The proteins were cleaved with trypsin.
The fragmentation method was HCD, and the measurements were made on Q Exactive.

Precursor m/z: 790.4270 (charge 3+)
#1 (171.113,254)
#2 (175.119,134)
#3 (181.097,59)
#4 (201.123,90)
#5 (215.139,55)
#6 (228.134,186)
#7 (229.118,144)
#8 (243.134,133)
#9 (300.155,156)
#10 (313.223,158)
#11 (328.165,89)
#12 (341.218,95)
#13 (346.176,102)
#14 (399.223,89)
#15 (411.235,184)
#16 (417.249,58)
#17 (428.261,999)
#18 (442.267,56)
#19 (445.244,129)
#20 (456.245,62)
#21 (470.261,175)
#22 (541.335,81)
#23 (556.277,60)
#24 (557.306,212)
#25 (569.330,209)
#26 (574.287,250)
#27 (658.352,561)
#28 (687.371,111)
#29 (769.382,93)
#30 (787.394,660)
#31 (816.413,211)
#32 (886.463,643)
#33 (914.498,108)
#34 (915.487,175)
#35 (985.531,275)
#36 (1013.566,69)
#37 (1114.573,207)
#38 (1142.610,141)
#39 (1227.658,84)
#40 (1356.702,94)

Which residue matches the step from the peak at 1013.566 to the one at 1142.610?
A difference of 129.044 is observed; it matches glutamate (E), residue mass 129.043.

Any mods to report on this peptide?
The answer is no.

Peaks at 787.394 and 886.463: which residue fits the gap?
The distance between the peaks is 99.069, which fits the residue mass of valine (V), 99.068.

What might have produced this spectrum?
AVGIEVPTFVELEVVETEPGVR (99%)

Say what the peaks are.
171.113: b2; 175.119: y1; 201.123: internal EV-CO; 215.139: internal IE-CO; 228.134: b3; 229.118: internal EV; 243.134: internal IE; 300.155: internal GIE; 313.223: a4; 328.165: internal PTF-H2O; 341.218: b4; 346.176: internal PTF; 399.223: internal VGIE; 411.235: y4-NH3; 428.261: y4; 442.267: a5; 445.244: internal VPTF; 470.261: b5; 541.335: a6; 557.306: y5; 569.330: b6; 574.287: internal PTFVE; 658.352: y6; 687.371: internal PTFVEL; 769.382: y7-H2O; 787.394: y7; 886.463: y8; 914.498: b9; 985.531: y9; 1013.566: b10; 1114.573: y10; 1142.610: b11; 1227.658: y11; 1356.702: y12

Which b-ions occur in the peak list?
b2, b3, b4, b5, b6, b9, b10 and b11.

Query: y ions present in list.
y1, y4, y5, y6, y7, y8, y9, y10, y11 and y12.

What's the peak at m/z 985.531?
The signal at m/z 985.531 corresponds to y9, namely the last 9 residues (VVETEPGVR), charge 1+.